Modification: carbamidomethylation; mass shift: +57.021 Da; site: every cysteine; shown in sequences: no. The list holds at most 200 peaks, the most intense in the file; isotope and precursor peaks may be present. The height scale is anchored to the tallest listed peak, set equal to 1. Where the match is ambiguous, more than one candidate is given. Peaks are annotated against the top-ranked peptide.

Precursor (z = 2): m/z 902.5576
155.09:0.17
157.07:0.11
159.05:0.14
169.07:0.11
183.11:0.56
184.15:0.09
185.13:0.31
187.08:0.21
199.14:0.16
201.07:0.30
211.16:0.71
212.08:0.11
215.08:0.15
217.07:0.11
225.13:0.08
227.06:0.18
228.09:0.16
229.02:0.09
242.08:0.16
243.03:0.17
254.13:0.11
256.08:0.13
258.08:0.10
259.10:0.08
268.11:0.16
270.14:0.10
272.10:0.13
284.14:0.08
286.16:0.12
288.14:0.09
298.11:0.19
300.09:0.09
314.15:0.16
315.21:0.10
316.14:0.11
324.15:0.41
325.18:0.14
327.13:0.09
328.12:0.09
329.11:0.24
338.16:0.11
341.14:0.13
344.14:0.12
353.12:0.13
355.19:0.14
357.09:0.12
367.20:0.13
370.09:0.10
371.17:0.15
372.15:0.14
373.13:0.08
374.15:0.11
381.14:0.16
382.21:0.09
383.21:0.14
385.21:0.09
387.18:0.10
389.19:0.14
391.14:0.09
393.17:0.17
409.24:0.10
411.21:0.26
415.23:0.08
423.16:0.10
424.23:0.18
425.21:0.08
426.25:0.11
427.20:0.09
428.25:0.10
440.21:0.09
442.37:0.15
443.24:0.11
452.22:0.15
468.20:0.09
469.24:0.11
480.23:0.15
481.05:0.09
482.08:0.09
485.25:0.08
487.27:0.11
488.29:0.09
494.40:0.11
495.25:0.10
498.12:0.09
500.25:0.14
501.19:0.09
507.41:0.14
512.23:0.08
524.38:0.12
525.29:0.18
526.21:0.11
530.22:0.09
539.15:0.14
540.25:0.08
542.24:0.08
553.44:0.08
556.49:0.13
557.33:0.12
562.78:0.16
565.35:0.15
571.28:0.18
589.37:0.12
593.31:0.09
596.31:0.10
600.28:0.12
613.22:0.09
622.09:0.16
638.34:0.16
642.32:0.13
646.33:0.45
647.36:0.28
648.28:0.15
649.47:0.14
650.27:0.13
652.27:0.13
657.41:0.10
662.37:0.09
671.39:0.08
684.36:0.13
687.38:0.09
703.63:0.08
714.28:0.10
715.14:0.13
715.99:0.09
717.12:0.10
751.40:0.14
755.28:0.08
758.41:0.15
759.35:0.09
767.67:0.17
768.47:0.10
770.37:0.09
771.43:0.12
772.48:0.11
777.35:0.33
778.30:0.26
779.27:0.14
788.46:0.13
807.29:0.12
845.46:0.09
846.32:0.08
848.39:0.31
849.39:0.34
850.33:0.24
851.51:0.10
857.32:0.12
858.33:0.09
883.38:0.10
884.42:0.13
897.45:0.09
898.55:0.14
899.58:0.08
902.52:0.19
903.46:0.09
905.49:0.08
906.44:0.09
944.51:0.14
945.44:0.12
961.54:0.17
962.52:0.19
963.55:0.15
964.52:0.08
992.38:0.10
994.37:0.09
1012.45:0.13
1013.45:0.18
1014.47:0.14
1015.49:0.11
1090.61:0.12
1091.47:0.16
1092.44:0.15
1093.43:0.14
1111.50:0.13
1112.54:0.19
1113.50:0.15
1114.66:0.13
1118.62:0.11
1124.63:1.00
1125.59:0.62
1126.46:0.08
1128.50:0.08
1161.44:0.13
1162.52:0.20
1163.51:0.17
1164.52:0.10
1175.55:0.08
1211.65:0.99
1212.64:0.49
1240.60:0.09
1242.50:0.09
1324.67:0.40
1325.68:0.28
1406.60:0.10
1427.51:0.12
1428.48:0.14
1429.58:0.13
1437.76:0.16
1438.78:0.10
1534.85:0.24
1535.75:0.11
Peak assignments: y1 (155.09), b2 (157.07), a3 (242.08), y2 (268.11), b3 (270.14), b4 or y3 (367.20), y4 (424.23), a5 (452.22), b5 (480.23), y5 (525.29), a6 (565.35), b6 (593.31), y6 (638.34), b7-H2O (662.37), y7 (751.40), b8 (777.35), y8 (898.55), y8 13C (899.58), b9 (906.44), y10 (1124.63), y10 13C (1125.59), y11 (1211.65), y11 13C (1212.64), y12 (1324.67), y12 13C (1325.68), y13 or b14 (1437.76), y14 (1534.85), y14 13C (1535.75)
Proposed peptide: VGLPLLSPEFLLTGVLK[Label:13C(6)15N(2)] [very high]
Modifications: a heavy SILAC label on K17 | Molecular formula: C81[13C]6H146N16[15N]2O22 | Theoretical neutral mass: 1803.1001 Da | Precursor error: +0.3 ppm | Explained intensity: 23% | Backbone bonds with an ion: 13 of 16 | Species: Homo sapiens

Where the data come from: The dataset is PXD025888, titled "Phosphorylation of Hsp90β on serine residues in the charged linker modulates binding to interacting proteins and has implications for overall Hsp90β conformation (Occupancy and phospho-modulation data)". Organism: Homo sapiens. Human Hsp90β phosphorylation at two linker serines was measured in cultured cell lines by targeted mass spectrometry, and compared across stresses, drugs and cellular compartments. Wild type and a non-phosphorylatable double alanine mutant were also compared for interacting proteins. Instrument used: Orbitrap Fusion. Expect fragment mass errors of up to 0.5 m/z.